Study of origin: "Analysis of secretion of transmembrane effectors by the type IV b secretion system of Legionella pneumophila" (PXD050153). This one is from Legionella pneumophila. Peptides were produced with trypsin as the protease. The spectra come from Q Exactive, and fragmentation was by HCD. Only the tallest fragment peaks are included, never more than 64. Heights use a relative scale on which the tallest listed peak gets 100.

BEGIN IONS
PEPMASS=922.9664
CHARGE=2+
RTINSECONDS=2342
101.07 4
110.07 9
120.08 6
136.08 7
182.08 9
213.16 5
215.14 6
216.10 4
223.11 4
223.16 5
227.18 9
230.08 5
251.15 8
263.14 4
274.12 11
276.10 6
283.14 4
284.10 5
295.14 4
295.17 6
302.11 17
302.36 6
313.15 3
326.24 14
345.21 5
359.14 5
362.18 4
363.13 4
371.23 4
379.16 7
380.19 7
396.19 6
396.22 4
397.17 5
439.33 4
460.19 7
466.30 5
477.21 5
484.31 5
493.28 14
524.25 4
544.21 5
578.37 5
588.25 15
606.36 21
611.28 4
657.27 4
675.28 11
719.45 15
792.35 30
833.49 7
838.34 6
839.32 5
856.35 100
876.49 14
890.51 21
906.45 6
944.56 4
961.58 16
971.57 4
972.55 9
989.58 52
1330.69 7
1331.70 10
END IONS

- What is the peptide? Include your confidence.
  HIELLLNGVPGSAM(+15.99)QSY
Posterior probability: 99%

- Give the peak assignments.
  856.35,y(8)
989.58,b(9)
792.35,y(8)-CH4SO
890.51,b(8)
606.36,b(5)
961.58,a(9)
588.25,int PGSAM(+15.99)Q
719.45,b(6)
493.28,b(4)
972.55,b(9)-NH3
110.07,immonium H
227.18,int LL
182.08,y(1)
251.15,b(2)
380.19,b(3)
460.19,int PGSAM(+15.99)
833.49,b(7)
136.08,immonium Y
379.16,y(3)-H2O
276.10,int M(+15.99)Q
838.34,y(8)-H2O
839.32,y(8)-NH3
223.16,a(2)
397.17,y(3)
544.21,y(4)
578.37,a(5)
362.18,b(3)-H2O
971.57,b(9)-H2O
101.07,immonium Q
363.13,int M(+15.99)QS
216.10,int QS
313.15,int PGSA

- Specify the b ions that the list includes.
  b2, b3, b4, b5, b6, b7, b8 and b9.